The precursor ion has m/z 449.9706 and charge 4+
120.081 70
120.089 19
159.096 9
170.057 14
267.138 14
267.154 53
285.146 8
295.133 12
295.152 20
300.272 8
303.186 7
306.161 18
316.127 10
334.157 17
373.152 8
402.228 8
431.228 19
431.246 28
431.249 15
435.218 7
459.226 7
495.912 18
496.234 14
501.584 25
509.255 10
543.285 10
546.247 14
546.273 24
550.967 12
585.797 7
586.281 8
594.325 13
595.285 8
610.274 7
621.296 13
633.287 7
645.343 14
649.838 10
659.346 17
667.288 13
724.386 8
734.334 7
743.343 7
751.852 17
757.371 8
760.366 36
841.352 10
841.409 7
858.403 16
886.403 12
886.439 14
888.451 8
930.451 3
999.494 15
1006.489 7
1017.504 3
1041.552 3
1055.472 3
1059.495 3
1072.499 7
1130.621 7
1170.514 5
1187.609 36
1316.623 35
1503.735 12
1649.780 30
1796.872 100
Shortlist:
#1 FFWEGLEKDVDFHK: high
Mass error: -2.0 ppm
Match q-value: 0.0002
Fragment ions:
- y3, 431.25
- y4, 546.27
- y5, 645.34
- y6, 760.37
- y7, 888.45
- y8, 1017.50
- y8²⁺, 509.26
- y10, 1187.61
- y11, 1316.62
- y12³⁺, 501.58
- y13, 1649.78
- b4, 610.27
- b5, 667.29
- y6-NH3, 743.34
- y8-H2O, 999.49
- y10-NH3²⁺, 585.80
- a2, 267.15
- prec, 1796.87
- int FW-CO, 306.16
- int FW, 334.16
- int WEG, 373.15
- imm F, 120.08

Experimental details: Sample organism: Fasciola hepatica. Extracellular vesicles from 5 h adult worm excretory-secretory culture, concentrated by gravity flow dialysis (1000 kDa) and 0.2 µm filtered; in-solution trypsin digestion, C18 stage tip, nanoLC-ESI-MS/MS on Orbitrap Fusion, Mascot/Scaffold search. Experimental condition: material: extracellular vesicles from excretory-secretory products; time: adult stage, 5 h culture; extract: gravity flow dialysis isolation. Proteolytic enzyme: trypsin.